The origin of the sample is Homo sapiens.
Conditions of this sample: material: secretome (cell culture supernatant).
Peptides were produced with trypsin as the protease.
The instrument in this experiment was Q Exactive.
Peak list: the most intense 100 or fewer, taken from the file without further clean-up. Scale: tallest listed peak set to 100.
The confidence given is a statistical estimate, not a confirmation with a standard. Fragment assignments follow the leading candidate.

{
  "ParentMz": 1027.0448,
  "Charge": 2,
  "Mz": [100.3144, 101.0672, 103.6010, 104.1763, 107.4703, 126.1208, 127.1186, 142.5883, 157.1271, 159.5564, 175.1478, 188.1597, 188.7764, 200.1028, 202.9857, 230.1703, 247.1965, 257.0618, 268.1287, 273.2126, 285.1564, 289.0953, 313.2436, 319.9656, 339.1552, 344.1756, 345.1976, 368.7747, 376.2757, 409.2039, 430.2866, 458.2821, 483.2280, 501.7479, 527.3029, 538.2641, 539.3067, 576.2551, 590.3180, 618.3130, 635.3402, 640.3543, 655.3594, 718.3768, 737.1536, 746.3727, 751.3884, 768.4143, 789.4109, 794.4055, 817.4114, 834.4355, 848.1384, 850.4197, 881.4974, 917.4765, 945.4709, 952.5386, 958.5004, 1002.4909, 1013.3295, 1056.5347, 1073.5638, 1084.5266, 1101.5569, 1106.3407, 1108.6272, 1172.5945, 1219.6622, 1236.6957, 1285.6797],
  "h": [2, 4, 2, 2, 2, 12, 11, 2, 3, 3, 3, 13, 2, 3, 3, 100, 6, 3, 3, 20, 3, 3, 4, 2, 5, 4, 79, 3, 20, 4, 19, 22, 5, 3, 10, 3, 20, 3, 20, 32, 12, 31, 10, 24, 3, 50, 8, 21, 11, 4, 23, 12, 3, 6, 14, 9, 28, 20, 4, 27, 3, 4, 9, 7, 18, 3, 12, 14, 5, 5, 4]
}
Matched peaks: 376.2757 is y1, 539.3067 is y2, 640.3543 is y3, 768.4143 is y4, 881.4974 is y5, 952.5386 is y6, 1108.6272 is y8, 1236.6957 is y9, 345.1976 is b1, 458.2821 is b2, 618.3130 is b3, 746.3727 is b4, 817.4114 is b5, 945.4709 is b6, 1002.4909 is b7, 1101.5569 is b8, 1172.5945 is b9, 1285.6797 is b10, 751.3884 is y4-17, 1219.6622 is y9-17, 789.4109 is y12-18^2, 1084.5266 is b8-17, 430.2866 is a2, 590.3180 is a3, 718.3768 is a4, 917.4765 is a6, 1073.5638 is a8, 200.1028 is internal QA, 285.1564 is internal QGV, 289.0953 is internal C[Carbamidomethyl]Q, 230.1703 is tag ion, 126.1208 is reporter, 127.1186 is reporter
Candidate peptides:
1. [TMT6plex]-DLC[Carbamidomethyl]QAQGVALQTM[Dioxidation]K[TMT6plex] (prob. 90%)
Formula: C80[13C]8H151N21[15N]2O28S2
Monoisotopic mass: 2052.0749 Da
Precursor mass error: +0.1 ppm
Explained intensity: 79%
Backbone bonds with an ion: 13 of 13
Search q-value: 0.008
Taxon: Homo sapiens
Neutral mass: 2052.075 Da
Order taken from the database: none